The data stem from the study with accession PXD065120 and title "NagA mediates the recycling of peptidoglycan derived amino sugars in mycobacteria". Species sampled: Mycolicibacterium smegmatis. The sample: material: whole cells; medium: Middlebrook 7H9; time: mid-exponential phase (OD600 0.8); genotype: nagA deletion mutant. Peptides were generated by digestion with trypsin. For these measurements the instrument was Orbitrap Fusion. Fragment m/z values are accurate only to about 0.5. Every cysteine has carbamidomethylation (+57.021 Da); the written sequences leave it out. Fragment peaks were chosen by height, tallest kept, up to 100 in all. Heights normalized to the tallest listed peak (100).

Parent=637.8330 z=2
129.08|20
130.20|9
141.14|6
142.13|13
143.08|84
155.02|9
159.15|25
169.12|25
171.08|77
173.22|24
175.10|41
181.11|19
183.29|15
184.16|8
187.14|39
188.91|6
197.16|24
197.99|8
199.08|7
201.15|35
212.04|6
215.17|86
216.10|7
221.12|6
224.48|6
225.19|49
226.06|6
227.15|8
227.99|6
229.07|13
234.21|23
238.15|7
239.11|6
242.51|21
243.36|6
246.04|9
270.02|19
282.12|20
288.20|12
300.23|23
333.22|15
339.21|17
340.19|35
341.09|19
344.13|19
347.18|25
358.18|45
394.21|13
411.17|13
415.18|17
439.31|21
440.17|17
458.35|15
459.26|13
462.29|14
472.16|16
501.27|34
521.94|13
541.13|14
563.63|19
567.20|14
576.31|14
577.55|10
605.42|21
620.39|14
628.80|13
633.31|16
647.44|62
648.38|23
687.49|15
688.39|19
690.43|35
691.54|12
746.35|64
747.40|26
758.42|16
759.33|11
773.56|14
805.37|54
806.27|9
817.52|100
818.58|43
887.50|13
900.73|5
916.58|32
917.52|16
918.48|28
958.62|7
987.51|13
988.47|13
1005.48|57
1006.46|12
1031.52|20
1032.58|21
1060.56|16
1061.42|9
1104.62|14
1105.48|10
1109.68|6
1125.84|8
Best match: AVVSIDGGNDLSK (99%)
Mods: none
Elemental formula: C53H91N15O21
Calculated mass: 1273.6514 Da
Matched intensity: 26%
Bonds covered: 10 of 12
Precursor neutral mass: 1273.651 Da
Stretches of unproven order: A1-V2, S12-K13
What each peak is: 234.21 is y_2, 347.18 is y_3, 462.29 is y_4, 576.31 is y_5, 633.31 is y_6, 690.43 is y_7, 805.37 is y_8, 918.48 is y_9, 1005.48 is y_10, 1104.62 is y_11, 171.08 is b_2, 129.08 is y_1-H2O, 987.51 is y_10-H2O, 339.21 is b_4-H2O, 143.08 is a_2, 628.80 is precursor-H2O^2+, 691.54 is y_7 isotope, 806.27 is y_8 isotope, 1006.46 is y_10 isotope, 1105.48 is y_11 isotope